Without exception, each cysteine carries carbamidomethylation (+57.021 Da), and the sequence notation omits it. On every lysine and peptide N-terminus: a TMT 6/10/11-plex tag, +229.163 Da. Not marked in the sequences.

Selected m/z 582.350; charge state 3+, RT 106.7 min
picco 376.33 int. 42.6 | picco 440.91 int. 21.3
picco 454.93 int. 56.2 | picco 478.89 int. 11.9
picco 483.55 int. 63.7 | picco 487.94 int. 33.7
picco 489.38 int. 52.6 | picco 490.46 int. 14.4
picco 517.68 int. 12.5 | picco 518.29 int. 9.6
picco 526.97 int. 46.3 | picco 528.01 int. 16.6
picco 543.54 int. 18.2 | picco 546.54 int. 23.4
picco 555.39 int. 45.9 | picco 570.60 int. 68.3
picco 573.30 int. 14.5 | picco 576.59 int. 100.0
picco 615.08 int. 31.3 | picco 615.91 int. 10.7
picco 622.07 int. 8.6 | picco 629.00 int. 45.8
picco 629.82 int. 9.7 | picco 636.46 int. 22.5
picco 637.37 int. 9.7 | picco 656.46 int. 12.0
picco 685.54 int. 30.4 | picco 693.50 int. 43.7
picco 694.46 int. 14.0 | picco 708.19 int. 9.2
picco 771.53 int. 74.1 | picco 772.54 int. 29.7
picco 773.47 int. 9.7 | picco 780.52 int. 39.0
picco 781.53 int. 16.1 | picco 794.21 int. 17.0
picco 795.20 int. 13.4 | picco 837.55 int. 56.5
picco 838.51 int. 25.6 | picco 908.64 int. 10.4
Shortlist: {"TVIIDHGSGFLK": 0.99}
Cleavages seen: 10 of 11
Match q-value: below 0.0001
Protein: Actin-like protein 8 (ACTL8, Q9H568)
Location: 5-16
Protein's organism: Homo sapiens
Measured neutral mass: 1744.028 Da
Order not shown by the fragments: V2-I3
Annotation: 376.33 y1 | 489.38 y2 | 636.46 y3 | 693.50 y4 | 780.52 y5 | 837.55 y6 | 487.94 y7^2 | 708.19 y11^2 | 543.54 b3 | 656.46 b4 | 771.53 b5 | 908.64 b6 | 454.93 b6^2 | 483.55 b7^2 | 526.97 b8^2 | 555.39 b9^2 | 629.00 b10^2 | 685.54 b11^2 | 546.54 b9-H2O^2 | 576.59 precursor-H2O^3 | 490.46 y2 iso1 | 637.37 y3 iso1 | 694.46 y4 iso1 | 772.54 b5 iso1 | 781.53 y5 iso1 | 838.51 y6 iso1

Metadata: The origin of the sample is Homo sapiens. Enzyme: trypsin. Fragmentation by CID; spectra measured on Orbitrap Fusion. Fragment tolerance: 0.5 m/z.